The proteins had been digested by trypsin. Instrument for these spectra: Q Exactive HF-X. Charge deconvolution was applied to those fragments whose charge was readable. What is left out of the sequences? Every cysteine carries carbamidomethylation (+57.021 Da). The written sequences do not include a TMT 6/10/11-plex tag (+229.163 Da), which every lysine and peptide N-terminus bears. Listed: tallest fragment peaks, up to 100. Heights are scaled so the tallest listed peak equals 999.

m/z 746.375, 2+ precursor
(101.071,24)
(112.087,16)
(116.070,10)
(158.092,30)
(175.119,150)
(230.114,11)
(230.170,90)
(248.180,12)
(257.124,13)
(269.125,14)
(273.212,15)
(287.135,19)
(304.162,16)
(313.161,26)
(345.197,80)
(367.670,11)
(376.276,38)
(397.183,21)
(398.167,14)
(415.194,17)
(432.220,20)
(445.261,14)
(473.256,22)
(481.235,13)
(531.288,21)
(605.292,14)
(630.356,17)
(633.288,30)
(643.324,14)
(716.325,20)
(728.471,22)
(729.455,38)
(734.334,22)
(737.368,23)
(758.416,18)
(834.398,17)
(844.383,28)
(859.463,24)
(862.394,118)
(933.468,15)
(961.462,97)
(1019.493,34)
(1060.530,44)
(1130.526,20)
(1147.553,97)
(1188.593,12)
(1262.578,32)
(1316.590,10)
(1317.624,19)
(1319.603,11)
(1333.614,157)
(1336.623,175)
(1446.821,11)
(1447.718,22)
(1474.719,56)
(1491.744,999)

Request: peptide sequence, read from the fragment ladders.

Precursor record: m/z 746.375 | charge 2+ | neutral mass 1490.735 Da.

Beginning at water plus a proton (19.018), read the y ions from the C-terminus:
y1 175.119: +156.101 = R
y2 304.162: +129.043 = E
y3 432.220: +128.058 = Q
y4 531.288: +99.068 = V
y5 630.356: +99.068 = V
y6 758.416: +128.060 = Q
y7 859.463: +101.047 = T
y8 1019.493: +160.030 = C(+57.02)
y9 1147.553: +128.060 = Q
Last y ion to MH+: 344.19 = a gap consistent with D, after taking off the terminal +229.16

b series, N-terminal end first, starting from the mass of a proton (1.007):
b1 345.197: +344.190 = a gap consistent with D, after taking off the terminal +229.16
b2 473.256: +128.059 = Q
b3 633.288: +160.032 = C(+57.02)
b4 734.334: +101.046 = T
b5 862.394: +128.060 = Q
b6 961.462: +99.068 = V
b7 1060.530: +99.068 = V
b8 1188.593: +128.063 = Q
b9 1317.624: +129.031 = E
Beyond the last b ion, up to the whole peptide (MH+, less water): 156.11 = R

These steps get as far as {344.190}QCTQVVQER, leaving the gaps open.

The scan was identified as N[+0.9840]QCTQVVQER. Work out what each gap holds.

[+229.1629]-N[+0.9840] weighs 344.190, for the gap of 344.190.
The peptide's calculated mass is 1490.735 Da.

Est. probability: 0.99
Matched peaks: 175.119 is y1, 304.162 is y2, 432.220 is y3, 531.288 is y4, 630.356 is y5, 758.416 is y6, 859.463 is y7, 1019.493 is y8, 1147.553 is y9, 345.197 is b1, 473.256 is b2, 633.288 is b3, 734.334 is b4, 862.394 is b5, 961.462 is b6, 1060.530 is b7, 1188.593 is b8, 1317.624 is b9, 158.092 is y1-NH3, 287.135 is y2-NH3, 415.194 is y3-NH3, 1130.526 is y9-NH3, 716.325 is b4-H2O, 844.383 is b5-H2O, 445.261 is a2, 605.292 is a3, 834.398 is a5, 933.468 is a6, 737.368 is precursor-H2O 2+, 1491.744 is precursor, 101.071 is immonium Q, 112.087 is immonium R-NH3, 230.170 is tag ion